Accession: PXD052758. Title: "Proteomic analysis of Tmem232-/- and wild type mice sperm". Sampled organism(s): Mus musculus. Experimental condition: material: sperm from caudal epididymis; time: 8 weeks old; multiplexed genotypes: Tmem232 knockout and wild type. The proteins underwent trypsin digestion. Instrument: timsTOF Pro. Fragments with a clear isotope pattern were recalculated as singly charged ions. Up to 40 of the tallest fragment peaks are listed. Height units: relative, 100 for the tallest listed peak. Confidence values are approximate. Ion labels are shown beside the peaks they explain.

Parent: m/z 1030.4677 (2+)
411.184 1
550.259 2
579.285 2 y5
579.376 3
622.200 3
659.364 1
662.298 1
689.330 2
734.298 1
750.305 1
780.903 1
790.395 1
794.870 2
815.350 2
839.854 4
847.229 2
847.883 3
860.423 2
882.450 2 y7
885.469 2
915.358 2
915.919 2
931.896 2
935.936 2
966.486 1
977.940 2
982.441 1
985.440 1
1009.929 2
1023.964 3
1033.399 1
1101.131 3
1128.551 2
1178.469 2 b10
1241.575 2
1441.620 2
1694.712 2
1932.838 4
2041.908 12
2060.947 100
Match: EDLDEAFKDDRFPDYGK
Probability: 0.60
Measured neutral mass: 2058.921 Da